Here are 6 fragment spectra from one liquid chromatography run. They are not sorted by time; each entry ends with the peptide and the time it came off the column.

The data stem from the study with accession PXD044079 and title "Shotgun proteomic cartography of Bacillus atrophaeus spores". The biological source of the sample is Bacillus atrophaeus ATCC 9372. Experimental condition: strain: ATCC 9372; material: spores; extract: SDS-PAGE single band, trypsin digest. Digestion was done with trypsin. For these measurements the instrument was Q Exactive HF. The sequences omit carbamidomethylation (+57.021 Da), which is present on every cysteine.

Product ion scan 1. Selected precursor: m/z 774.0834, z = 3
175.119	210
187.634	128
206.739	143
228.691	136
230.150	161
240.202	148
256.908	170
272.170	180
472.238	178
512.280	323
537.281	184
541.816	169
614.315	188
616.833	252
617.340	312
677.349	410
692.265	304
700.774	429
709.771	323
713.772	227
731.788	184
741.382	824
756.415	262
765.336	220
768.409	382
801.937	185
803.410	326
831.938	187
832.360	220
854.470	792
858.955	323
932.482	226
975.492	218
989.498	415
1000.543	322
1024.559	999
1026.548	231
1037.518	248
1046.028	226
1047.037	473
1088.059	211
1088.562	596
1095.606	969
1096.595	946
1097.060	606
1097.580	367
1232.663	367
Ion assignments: 175.119 (y1) | 272.170 (y2) | 537.281 (y4) | 741.382 (y6) | 854.470 (y7) | 1024.559 (y9) | 1095.606 (y10) | 1232.663 (y11) | 616.833 (y11^2) | 989.498 (y18^2) | 1046.028 (y19^2) | 230.150 (b2) | 975.492 (b9) | 1088.562 (b10) | 677.349 (b13^2) | 1037.518 (y19-NH3^2) | 1088.059 (y20-NH3^2) | 768.409 (parent-NH3^3) | 617.340 (y11^2 M+1)
Proposed peptide: KTIDFNGQALHAGILGFQHPR
Confidence: very strong, 99%
tR = 80.0 min

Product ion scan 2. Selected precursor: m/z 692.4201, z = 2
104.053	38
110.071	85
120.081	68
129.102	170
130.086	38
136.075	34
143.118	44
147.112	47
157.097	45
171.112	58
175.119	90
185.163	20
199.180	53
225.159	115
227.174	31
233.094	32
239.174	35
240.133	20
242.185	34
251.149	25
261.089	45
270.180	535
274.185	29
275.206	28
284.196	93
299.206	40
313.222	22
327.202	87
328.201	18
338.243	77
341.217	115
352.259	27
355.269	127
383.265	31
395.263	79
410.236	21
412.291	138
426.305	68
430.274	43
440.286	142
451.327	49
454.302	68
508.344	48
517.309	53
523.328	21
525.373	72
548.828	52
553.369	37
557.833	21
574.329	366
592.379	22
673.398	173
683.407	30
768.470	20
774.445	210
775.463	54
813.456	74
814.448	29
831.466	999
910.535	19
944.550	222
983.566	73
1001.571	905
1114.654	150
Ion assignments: 175.119 (y1) | 274.185 (y2) | 430.274 (y4) | 517.309 (y5) | 574.329 (y6) | 673.398 (y7) | 774.445 (y8) | 831.466 (y9) | 944.550 (y10) | 1001.571 (y11) | 1114.654 (y12) | 557.833 (y12^2) | 157.097 (b2) | 270.180 (b3) | 383.265 (b4) | 440.286 (b5) | 553.369 (b6) | 328.201 (y7-H2O^2) | 813.456 (y9-H2O) | 983.566 (y11-H2O) | 548.828 (y12-H2O^2) | 592.379 (b7-H2O) | 129.102 (a2) | 242.185 (a3) | 355.269 (a4) | 412.291 (a5) | 525.373 (a6) | 683.407 (parent-H2O^2) | 143.118 (int. GL-CO) | 171.112 (int. GL) | 199.180 (int. LL-CO) | 227.174 (int. LL) | 284.196 (int. GLL) | 341.217 (int. GLLG)
Proposed peptide: VGLLGLGTVGSGVVR
Confidence: very strong, 99%
tR = 106.7 min

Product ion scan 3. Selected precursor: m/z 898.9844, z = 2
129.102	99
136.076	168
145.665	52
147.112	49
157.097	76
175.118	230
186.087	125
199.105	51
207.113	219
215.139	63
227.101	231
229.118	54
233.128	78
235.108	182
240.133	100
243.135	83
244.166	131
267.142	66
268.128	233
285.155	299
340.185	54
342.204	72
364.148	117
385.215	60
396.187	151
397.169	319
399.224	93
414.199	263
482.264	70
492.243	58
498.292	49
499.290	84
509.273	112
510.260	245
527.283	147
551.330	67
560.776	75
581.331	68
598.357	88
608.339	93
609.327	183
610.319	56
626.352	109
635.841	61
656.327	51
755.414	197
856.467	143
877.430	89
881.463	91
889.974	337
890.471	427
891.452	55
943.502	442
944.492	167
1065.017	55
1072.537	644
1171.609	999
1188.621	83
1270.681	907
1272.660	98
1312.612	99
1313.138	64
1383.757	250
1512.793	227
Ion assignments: 175.118 (y1) | 551.330 (y4) | 755.414 (y6) | 856.467 (y7) | 943.502 (y8) | 1072.537 (y9) | 1171.609 (y10) | 1270.681 (y11) | 635.841 (y11^2) | 1383.757 (y12) | 1512.793 (y13) | 186.087 (b2) | 285.155 (b3) | 414.199 (b4) | 527.283 (b5) | 626.352 (b6) | 267.142 (b3-H2O) | 268.128 (b3-NH3) | 396.187 (b4-H2O) | 397.169 (b4-NH3) | 509.273 (b5-H2O) | 510.260 (b5-NH3) | 608.339 (b6-H2O) | 609.327 (b6-NH3) | 499.290 (a5) | 598.357 (a6) | 889.974 (parent-H2O^2) | 890.471 (parent-NH3^2) | 129.102 (int. GV-CO) | 157.097 (int. GV) | 215.139 (int. EI-CO) | 229.118 (int. VE) | 243.135 (int. EI) | 342.204 (int. VEI) | 399.224 (int. GVEI)
Proposed peptide: QGVEIVVESTGFFTKR
Confidence: very strong, 99%
tR = 100.7 min

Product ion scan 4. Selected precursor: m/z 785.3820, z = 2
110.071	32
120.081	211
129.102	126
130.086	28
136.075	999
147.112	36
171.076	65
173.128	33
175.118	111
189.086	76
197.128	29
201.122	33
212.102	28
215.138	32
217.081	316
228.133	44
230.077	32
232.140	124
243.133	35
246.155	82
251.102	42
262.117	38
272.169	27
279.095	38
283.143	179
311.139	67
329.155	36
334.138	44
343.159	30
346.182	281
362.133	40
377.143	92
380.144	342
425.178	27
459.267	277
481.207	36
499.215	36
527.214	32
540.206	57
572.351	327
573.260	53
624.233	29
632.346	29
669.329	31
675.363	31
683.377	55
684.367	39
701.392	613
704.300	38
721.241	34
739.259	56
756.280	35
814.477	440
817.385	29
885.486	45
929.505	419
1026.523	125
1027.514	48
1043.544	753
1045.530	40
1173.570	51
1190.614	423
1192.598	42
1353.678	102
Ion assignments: 175.118 (y1) | 232.140 (y2) | 346.182 (y3) | 459.267 (y4) | 572.351 (y5) | 701.392 (y6) | 814.477 (y7) | 929.505 (y8) | 1043.544 (y9) | 1190.614 (y10) | 1353.678 (y11) | 217.081 (b2) | 380.144 (b3) | 527.214 (b4) | 756.280 (b6) | 329.155 (y3-NH3) | 683.377 (y6-H2O) | 684.367 (y6-NH3) | 1026.523 (y9-NH3) | 362.133 (b3-H2O) | 624.233 (b5-NH3) | 739.259 (b6-NH3) | 189.086 (a2) | 499.215 (a4) | 215.138 (int. IE-CO) | 228.133 (int. LN) | 230.077 (int. ND) | 243.133 (int. IE) | 251.102 (int. DY-CO) | 262.117 (int. FN) | 279.095 (int. DY) | 283.143 (int. YF-CO) | 311.139 (int. YF) | 343.159 (int. NDI) | 377.143 (int. FND) | 425.178 (int. YFN) | 540.206 (int. DYFN) | 120.081 (imm. F) | 136.075 (imm. Y)
Proposed peptide: TDYFNDIELLNGR
Confidence: very strong, 99%
tR = 110.4 min

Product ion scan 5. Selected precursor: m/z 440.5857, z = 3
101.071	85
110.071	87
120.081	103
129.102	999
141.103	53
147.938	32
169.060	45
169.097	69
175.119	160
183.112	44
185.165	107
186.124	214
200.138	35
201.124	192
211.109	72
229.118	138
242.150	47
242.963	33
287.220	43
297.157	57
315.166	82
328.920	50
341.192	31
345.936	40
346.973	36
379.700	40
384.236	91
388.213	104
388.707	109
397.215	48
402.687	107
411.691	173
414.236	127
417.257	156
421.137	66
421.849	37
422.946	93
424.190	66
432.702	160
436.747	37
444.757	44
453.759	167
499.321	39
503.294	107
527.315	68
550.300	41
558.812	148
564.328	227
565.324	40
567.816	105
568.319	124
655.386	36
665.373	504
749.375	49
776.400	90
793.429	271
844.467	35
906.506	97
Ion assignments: 175.119 (y1) | 417.257 (y3) | 564.328 (y4) | 665.373 (y5) | 793.429 (y6) | 397.215 (y6^2) | 906.506 (y7) | 453.759 (y7^2) | 503.294 (y8^2) | 567.816 (y9^2) | 186.124 (b2) | 315.166 (b3) | 414.236 (b4) | 527.315 (b5) | 655.386 (b6) | 776.400 (y6-NH3) | 388.213 (y6-H2O^2) | 388.707 (y6-NH3^2) | 444.757 (y7-H2O^2) | 558.812 (y9-H2O^2) | 169.097 (b2-NH3) | 297.157 (b3-H2O) | 499.321 (a5) | 201.124 (int. EV-CO) | 211.109 (int. EV-H2O) | 229.118 (int. EV) | 242.150 (int. IQ) | 101.071 (imm. Q) | 120.081 (imm. F) | 568.319 (y9^2 M+1)
Proposed peptide: GKEVIQTFNKR
Confidence: very strong, 99%
tR = 25.6 min

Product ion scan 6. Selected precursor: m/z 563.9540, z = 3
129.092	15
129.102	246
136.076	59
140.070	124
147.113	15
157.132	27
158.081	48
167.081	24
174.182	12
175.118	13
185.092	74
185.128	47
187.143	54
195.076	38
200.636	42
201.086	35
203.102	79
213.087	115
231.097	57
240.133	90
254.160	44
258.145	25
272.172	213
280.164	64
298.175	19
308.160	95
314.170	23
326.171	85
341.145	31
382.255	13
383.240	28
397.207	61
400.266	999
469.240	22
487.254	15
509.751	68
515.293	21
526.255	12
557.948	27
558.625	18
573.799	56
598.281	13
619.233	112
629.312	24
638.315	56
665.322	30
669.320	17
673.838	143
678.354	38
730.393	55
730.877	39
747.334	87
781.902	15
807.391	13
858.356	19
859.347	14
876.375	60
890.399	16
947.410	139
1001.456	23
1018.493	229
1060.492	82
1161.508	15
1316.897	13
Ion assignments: 147.113 (y1) | 400.266 (y3) | 200.636 (y3^2) | 515.293 (y4) | 678.354 (y5) | 807.391 (y6) | 1018.493 (y8) | 509.751 (y8^2) | 573.799 (y9^2) | 638.315 (y10^2) | 673.838 (y11^2) | 487.254 (y12^3) | 231.097 (b2) | 129.102 (y1-H2O) | 382.255 (y3-H2O) | 383.240 (y3-NH3) | 629.312 (y10-H2O^2) | 665.322 (y11-NH3^2) | 213.087 (b2-H2O) | 326.171 (b3-H2O) | 397.207 (b4-H2O) | 526.255 (b5-H2O) | 203.102 (a2) | 557.948 (parent-H2O^3) | 157.132 (int. LA-CO) | 185.128 (int. LA) | 201.086 (int. AE) | 240.133 (int. EK-H2O) | 254.160 (int. PR) | 258.145 (int. EK) | 314.170 (int. LAE) | 341.145 (int. PNE) | 469.240 (int. EKPN) | 619.233 (int. PNEYD) | 136.076 (imm. Y)
Proposed peptide: ETLAEKPNEYDPRK
Confidence: very strong, 99%
tR = 36.5 min